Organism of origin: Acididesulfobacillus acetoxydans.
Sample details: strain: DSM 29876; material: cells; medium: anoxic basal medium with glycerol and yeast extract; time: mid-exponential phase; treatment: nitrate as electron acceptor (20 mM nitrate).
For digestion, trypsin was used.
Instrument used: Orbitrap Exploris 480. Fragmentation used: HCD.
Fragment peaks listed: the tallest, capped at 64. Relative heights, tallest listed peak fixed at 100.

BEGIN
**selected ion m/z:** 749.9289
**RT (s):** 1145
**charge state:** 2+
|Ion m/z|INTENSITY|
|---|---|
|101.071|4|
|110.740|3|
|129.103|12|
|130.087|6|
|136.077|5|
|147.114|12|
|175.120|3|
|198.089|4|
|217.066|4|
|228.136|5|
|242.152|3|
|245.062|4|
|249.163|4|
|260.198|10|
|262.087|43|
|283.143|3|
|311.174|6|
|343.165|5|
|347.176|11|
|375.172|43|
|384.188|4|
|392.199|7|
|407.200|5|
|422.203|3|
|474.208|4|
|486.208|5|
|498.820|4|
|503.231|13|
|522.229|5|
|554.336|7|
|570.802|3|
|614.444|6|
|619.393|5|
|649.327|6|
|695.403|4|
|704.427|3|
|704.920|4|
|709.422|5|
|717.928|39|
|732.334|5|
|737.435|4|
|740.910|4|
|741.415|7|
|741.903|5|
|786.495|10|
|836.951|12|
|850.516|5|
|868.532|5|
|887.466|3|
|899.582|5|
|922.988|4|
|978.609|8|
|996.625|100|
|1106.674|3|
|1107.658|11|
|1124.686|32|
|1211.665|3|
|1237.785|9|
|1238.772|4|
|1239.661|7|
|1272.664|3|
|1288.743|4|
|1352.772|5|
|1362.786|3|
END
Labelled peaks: 147.114 = y1, 260.198 = y2, 614.444 = y5, 786.495 = y7, 899.582 = y8, 996.625 = y9, 498.820 = y9++, 1124.686 = y10, 1237.785 = y11, 619.393 = y11++, 262.087 = b2, 375.172 = b3, 503.231 = b4, 570.802 = b10++, 1239.661 = b11, 129.103 = y1-H2O, 130.087 = y1-NH3, 978.609 = y9-H2O, 1106.674 = y10-H2O, 1107.658 = y10-NH3, 554.336 = y10-NH3++, 198.089 = b2-CH4SO, 245.062 = b2-NH3, 311.174 = b3-CH4SO, 486.208 = b4-NH3, 1288.743 = b12-CH4SO, 347.176 = a3, 1211.665 = a11, 717.928 = precursor-CH4SO++, 741.415 = precursor-NH3++, 228.136 = internal-NI, 242.152 = internal-IQ, 101.071 = Q immonium
Candidate peptides:
#1 M[+15.9949]NIQPLGDRVVIK | 0.99
Theoretical neutral mass: 1497.8337 Da; Mass error: +6.3 ppm; Intensity explained: 76%; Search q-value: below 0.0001; Protein: Co-chaperonin GroES (groES, A0A8S0XB40); Organism: Acididesulfobacillus acetoxydans; Observed mass: 1497.843 Da; Order not shown by the fragments: M1-N2, G7-D8, R9-V10